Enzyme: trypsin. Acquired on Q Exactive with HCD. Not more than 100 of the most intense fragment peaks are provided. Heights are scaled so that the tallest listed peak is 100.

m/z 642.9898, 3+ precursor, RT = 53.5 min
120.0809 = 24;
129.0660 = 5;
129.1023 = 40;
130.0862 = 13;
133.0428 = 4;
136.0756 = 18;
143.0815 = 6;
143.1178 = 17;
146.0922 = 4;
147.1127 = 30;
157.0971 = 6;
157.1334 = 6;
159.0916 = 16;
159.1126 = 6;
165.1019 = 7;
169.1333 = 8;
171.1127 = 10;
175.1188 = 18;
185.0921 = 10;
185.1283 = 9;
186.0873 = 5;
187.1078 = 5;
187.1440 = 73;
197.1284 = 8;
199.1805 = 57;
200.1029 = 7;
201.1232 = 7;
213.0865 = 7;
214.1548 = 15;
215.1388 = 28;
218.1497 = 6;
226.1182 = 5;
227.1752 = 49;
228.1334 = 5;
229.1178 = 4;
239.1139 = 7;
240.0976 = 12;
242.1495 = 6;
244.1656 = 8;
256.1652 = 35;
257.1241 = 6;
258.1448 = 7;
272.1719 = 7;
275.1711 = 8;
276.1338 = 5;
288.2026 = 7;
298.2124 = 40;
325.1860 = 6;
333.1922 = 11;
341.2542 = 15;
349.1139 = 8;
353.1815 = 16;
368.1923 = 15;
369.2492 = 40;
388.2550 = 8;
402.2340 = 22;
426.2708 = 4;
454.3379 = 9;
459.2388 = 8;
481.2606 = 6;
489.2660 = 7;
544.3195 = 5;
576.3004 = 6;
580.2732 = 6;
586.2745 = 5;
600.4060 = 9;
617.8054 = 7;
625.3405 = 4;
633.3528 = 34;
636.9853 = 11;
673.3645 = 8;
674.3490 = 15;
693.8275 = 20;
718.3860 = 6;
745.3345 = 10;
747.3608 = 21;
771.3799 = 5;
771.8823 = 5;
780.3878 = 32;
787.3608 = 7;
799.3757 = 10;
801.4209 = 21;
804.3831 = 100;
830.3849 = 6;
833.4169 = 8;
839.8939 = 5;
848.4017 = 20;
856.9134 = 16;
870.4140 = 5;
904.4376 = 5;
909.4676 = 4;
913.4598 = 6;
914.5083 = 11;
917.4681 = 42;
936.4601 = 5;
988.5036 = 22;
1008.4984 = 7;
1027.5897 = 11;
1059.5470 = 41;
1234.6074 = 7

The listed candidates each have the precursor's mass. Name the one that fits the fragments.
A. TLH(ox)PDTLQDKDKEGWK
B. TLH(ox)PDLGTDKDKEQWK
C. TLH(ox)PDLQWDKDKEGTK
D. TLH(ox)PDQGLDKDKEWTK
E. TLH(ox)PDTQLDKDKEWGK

The answer is TLH(ox)PDLGTDKDKEQWK, option B.

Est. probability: 0.90
Identified fragments:
y1-H2O+	129.1023
y1-NH3+	130.0862
y1+	147.1127
imm(W)	159.0916
a2+	187.1440
b2-H2O+	197.1284
b2+	215.1388
y2+	333.1922
b3+	368.1923
y7++	481.2606
b5+	580.2732
y10++	617.8054
prec-H2O+++	636.9853
y11++	674.3490
y5+	718.3860
y13-H2O++	771.3799
y13-NH3++	771.8823
y13++	780.3878
y6+	833.4169
y14-NH3++	848.4017
y14++	856.9134
y15++	913.4598
y10+	1234.6074